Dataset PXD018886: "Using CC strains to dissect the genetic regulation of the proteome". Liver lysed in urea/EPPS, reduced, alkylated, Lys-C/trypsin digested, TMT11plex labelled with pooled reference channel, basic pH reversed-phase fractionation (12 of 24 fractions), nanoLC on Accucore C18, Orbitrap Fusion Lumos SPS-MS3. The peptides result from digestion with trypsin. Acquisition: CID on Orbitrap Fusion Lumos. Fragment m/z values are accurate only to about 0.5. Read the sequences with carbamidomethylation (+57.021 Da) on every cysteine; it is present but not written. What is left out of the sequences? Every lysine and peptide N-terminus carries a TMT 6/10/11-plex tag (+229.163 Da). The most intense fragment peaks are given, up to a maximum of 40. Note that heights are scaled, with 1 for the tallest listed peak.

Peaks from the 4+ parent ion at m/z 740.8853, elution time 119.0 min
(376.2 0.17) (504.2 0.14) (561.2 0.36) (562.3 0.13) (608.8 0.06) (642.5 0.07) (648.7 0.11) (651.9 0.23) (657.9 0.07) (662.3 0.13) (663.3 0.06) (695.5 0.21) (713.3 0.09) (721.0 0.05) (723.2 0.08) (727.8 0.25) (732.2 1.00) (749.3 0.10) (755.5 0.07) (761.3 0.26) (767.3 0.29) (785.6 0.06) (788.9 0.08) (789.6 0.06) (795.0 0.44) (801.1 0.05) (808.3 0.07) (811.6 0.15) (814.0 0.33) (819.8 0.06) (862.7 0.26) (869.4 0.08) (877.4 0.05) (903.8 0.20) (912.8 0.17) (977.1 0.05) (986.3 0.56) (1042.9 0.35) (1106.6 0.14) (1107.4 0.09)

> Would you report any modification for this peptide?
Negative.

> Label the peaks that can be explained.
| m/z | ion |
|---|---|
| 376.2 | y1 +K |
| 504.2 | y2 +Q |
| 561.2 | y3 +G |
| 662.3 | y4 +T |
| 749.3 | y5 +S |
| 877.4 | y6 +Q |
| 811.6 | b12^2 |
| 869.4 | b13^2 +D |
| 912.8 | b14^2 +S |
| 986.3 | b15^2 +F |
| 1042.9 | b16^2 +L |
| 695.5 | b16^3 |
| 1106.6 | b17^2 +Q |
| 862.7 | b21^3 |
| 977.1 | b15-H2O^2 |
| 767.3 | a5 or b18^3 |
| 562.3 | y3+i |
| 663.3 | y4+i |

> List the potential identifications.
HPEAMEALRDEIDSFLQSTGQK, 0.99

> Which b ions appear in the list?
b12, b13, b14, b15, b16, b17 and b21.

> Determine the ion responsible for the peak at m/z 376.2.
mz=376.2; ion=y1; description=the last residue (K), charge 1+

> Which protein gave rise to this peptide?
Cytochrome P450 7B1 (Cyp7b1, Q60991), residues 309 to 330.

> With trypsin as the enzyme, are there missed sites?
Yes: after R9 (1 in all).